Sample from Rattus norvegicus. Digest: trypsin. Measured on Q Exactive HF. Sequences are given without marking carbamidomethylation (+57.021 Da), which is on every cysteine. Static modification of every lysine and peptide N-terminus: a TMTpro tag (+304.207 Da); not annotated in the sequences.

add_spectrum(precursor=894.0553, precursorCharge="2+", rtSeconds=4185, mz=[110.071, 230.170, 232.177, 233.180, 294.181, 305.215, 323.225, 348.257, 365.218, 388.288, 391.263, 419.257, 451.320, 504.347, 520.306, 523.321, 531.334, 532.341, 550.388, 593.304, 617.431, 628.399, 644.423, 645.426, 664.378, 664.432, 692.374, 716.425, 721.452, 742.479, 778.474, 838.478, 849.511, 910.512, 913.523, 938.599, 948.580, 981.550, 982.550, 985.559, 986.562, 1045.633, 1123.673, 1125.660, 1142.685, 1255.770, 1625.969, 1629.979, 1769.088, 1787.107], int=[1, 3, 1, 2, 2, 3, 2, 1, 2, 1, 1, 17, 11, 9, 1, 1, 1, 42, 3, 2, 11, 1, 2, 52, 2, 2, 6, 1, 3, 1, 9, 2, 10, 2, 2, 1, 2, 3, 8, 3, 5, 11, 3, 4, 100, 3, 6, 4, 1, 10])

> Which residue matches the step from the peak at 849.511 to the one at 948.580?
That is a gap of 99.069, so it matches valine (V) (residue mass 99.068).

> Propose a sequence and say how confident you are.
{"NLIPPVAGGNVK": "very strong"}

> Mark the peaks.
451.320  y1
550.388  y2
664.432  y3
721.452  y4
778.474  y5
849.511  y6
948.580  y7
1045.633  y8
523.321  y8++
1142.685  y9
1255.770  y10
419.257  b1
532.341  b2
645.426  b3
742.479  b4
938.599  b6
1123.673  b9
1125.660  y9-NH3
391.263  a1
504.347  a2
617.431  a3
1787.107  precursor
294.181  PPV internal
365.218  PPVA internal
305.215  intact tag

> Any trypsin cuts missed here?
Zero.

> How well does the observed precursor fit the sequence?
Using the theoretical m/z of 894.0554, one obtains an error of -0.1 ppm.

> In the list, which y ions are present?
y1, y2, y3, y4, y5, y6, y7, y8, y9 and y10.